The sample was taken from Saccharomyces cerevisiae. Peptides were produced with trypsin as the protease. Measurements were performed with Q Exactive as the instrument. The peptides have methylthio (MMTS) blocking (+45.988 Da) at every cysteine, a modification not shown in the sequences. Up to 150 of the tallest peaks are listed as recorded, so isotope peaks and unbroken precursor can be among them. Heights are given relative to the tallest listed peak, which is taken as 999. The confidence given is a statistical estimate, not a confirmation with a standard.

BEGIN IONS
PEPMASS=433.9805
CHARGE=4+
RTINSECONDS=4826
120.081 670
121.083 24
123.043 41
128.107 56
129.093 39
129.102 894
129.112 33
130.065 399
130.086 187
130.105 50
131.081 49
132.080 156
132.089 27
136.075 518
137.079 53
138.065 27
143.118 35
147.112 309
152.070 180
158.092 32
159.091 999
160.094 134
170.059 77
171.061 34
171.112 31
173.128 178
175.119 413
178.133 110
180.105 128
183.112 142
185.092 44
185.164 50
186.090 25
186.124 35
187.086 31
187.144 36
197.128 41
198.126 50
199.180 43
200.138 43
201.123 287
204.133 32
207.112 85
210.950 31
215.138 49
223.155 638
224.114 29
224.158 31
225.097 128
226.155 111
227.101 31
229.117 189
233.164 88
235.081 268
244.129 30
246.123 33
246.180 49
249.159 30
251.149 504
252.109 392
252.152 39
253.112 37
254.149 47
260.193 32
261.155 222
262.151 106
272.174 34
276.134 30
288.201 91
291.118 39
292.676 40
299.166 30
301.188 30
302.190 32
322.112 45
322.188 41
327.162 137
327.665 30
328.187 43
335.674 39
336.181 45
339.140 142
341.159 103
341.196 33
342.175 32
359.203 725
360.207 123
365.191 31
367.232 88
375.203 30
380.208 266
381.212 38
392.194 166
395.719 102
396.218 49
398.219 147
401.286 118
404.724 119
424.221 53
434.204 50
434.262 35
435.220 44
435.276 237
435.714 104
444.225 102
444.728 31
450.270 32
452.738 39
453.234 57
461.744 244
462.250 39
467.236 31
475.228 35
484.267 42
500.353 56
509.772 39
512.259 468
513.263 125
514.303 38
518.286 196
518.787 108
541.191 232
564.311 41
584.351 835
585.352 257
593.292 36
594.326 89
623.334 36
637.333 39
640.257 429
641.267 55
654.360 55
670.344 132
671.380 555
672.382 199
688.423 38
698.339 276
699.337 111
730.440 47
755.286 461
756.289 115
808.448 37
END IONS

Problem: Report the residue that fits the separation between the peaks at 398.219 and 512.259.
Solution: The gap is 114.040, which matches asparagine (N), residue mass 114.043.

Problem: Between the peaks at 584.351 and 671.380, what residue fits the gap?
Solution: Spacing 87.029 -> serine (S), residue mass 87.032.

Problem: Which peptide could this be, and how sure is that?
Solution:
  HIFNWLNHSPKPSR, secure

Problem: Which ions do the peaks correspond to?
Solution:
  175.119 y1 +R
  262.151 y2 +S
  359.203 y3 +P
  180.105 y3^2+
  584.351 y5 +PK
  292.676 y5^2+
  671.380 y6 +S
  808.448 y7 +H
  404.724 y7^2+
  461.744 y8^2+ +N
  518.286 y9^2+ +L
  251.149 b2 +HI
  398.219 b3 +F
  512.259 b4 +N
  698.339 b5 +W
  158.092 y1-NH3
  341.196 y3-H2O
  342.175 y3-NH3
  654.360 y6-NH3
  395.719 y7-H2O^2+
  452.738 y8-H2O^2+
  453.234 y8-NH3^2+
  509.772 y9-NH3^2+
  380.208 b3-H2O
  341.159 b5-NH3^2+
  223.155 a2
  484.267 a4
  670.344 a5
  185.092 SP internal
  224.114 NH-CO internal
  225.097 HS internal
  226.155 PK internal
  252.109 NH internal
  339.140 NHS internal
  365.191 LNH internal
  375.203 IFN internal
  120.081 Imm-F
  129.112 Imm-R
  159.091 Imm-W
  121.083 Imm-F isotope
  160.094 Imm-W isotope
  224.158 a2 isotope
  252.152 b2 isotope
  253.112 NH internal isotope
  360.207 y3 isotope
  381.212 b3-H2O isotope
  396.218 y7-H2O^2+ isotope
  462.250 y8^2+ isotope
  513.263 b4 isotope
  518.787 y9^2+ isotope
  585.352 y5 isotope
  672.382 y6 isotope
  699.337 b5 isotope